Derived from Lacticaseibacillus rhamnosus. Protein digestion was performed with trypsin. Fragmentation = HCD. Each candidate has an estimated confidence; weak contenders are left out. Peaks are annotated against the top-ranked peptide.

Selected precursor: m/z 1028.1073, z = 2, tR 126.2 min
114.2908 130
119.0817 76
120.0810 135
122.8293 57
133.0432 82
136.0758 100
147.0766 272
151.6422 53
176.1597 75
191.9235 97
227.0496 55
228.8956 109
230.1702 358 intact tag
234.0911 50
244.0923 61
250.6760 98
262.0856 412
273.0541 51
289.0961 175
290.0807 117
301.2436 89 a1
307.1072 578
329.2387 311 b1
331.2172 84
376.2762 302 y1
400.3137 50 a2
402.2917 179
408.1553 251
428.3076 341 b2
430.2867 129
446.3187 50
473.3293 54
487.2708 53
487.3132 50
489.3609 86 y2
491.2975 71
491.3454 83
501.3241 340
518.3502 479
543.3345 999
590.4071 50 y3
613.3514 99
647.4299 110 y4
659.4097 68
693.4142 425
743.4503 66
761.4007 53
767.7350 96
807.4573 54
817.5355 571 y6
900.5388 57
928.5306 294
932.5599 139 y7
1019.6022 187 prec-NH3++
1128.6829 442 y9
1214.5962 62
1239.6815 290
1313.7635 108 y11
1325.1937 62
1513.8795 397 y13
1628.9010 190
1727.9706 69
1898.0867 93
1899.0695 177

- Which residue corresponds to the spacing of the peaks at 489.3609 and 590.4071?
  Subtraction gives 101.0462, which matches the residue mass of threonine (T) (101.0477).

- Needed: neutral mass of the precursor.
  Neutral mass = 2 × (m/z − 1.00728) = 2054.200 Da.

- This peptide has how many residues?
  16 amino acid residues.

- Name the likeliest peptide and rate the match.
  [TMT6plex]-VVNSLGQPVDGLGTIK[TMT6plex]
Match confidence: probable
Alternative assignments: none in contention